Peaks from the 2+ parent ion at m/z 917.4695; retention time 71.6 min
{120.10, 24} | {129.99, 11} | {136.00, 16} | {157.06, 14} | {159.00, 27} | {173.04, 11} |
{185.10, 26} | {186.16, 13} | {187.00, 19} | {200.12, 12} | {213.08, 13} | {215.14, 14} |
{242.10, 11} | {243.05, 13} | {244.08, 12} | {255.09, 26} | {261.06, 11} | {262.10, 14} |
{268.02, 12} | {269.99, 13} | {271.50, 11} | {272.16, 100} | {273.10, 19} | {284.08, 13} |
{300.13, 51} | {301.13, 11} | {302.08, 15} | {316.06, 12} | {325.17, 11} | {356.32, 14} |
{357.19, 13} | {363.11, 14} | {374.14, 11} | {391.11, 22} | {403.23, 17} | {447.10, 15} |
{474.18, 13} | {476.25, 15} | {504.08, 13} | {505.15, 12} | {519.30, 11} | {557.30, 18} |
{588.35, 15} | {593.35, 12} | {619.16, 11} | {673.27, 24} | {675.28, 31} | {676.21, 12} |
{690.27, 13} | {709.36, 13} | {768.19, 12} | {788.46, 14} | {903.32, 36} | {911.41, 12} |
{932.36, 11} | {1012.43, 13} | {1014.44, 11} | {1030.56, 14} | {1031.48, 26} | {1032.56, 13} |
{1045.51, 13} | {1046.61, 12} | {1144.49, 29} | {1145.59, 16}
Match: WIFNELQDISNATFK[Label:13C(6)15N(2)] (very high)
Monoisotopic mass: 1832.9188 Da; Intensity explained: 44%; Bond coverage: 11 of 14; Taxon: Saccharomyces cerevisiae
Peaks accounted for:
302.08 → y2
403.23 → y3
474.18 → y4
588.35 → y5
675.28 → y6
788.46 → y7
903.32 → y8
1031.48 → y9
1144.49 → y10
300.13 → b2
447.10 → b3
690.27 → b5
284.08 → y2-H2O
1014.44 → y9-NH3
673.27 → b5-NH3
272.16 → a2
120.10 → immonium F
676.21 → y6+i
1032.56 → y9+i
1145.59 → y10+i

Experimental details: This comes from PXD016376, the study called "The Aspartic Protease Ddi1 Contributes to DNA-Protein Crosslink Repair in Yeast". Source species: Saccharomyces cerevisiae. Conditions of this sample: material: chromatin fraction. The proteins had been digested by trypsin. Note that the data were acquired on Orbitrap Fusion with HCD fragmentation. Fragments were measured at unit resolution, so match them within 0.5 m/z.